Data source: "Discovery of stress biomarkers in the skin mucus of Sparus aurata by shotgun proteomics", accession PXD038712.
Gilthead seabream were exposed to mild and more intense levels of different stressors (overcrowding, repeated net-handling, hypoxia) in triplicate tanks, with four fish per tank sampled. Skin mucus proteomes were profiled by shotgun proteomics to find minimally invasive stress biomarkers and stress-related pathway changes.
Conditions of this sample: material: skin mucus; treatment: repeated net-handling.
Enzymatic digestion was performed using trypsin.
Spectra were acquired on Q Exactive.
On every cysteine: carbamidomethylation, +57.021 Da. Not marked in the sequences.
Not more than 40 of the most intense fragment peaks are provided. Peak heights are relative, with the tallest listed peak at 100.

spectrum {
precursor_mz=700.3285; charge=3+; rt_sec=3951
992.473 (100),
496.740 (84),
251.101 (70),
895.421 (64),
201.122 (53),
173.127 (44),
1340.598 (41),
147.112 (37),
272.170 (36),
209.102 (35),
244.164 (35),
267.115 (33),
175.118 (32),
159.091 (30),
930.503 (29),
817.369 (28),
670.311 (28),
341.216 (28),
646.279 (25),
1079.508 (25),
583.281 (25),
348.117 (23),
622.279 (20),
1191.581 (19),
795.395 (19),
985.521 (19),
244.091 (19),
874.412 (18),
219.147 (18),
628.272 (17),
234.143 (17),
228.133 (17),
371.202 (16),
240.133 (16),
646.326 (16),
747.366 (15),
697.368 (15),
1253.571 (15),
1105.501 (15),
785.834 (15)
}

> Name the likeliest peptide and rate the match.
LSGSDWLSSSSPPQSPDHSK
How sure: firm, 99%

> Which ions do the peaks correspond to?
* 147.112 = y1 +K
* 234.143 = y2 +S
* 371.202 = y3 +H
* 583.281 = y5 +PD
* 670.311 = y6 +S
* 895.421 = y8 +PQ
* 992.473 = y9 +P
* 496.740 = y9^2
* 1079.508 = y10 +S
* 1253.571 = y12 +SS
* 1340.598 = y13 +S
* 201.122 = b2 +LS
* 646.279 = b6
* 240.133 = b3-H2O
* 628.272 = b6-H2O
* 173.127 = a2
* 622.279 = int. PPQSPD
* 159.091 = imm W

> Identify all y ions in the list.
y1, y2, y3, y5, y6, y8, y9, y10, y12 and y13.

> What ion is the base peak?
The ion y9 gives the peak at m/z 992.473; it corresponds to the last 9 residues (PPQSPDHSK), charge 1+.

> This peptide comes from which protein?
FHF complex subunit HOOK interacting protein 2 (FHIP2A, A0A671WT09), residues 572 to 591.